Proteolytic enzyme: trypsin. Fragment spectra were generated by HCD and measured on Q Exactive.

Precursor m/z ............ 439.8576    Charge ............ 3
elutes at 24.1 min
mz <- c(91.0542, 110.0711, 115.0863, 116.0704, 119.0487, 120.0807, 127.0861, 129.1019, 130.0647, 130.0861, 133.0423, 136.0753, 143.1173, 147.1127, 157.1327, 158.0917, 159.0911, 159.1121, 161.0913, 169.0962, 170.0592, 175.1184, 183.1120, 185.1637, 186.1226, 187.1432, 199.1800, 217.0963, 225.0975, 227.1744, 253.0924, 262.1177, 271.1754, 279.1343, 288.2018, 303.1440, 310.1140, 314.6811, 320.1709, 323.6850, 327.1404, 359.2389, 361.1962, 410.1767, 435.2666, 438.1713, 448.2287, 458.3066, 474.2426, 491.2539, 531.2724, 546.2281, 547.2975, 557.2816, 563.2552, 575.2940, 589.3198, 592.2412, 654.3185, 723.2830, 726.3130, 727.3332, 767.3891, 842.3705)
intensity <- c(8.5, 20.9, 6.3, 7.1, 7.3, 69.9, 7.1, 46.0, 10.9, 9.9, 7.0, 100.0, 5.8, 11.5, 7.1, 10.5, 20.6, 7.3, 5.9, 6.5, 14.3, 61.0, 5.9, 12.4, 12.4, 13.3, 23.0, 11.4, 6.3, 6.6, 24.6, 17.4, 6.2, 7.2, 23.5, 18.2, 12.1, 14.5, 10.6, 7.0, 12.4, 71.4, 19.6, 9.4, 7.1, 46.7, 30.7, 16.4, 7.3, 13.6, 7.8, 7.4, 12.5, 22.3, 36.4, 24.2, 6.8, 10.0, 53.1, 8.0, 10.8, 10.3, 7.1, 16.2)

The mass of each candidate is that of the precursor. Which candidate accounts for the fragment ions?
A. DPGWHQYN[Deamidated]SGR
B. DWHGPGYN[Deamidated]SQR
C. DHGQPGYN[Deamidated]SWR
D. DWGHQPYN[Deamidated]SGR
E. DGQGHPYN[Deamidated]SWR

Best fit: C

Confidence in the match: secure
Assignments: 136.0753 [immonium Y], 175.1184 [y1+], 438.1713 [b4+], 563.2552 [y4+], 448.2287 [y3+], 253.0924 [b2+], 110.0711 [immonium H], 159.0911 [immonium W], 361.1962 [y2+], 310.1140 [b3+], 726.3130 [y5+], 158.0917 [y1-NH3+], 592.2412 [b6+], 410.1767 [a4+], 546.2281 [y4-NH3+], 225.0975 [a2+]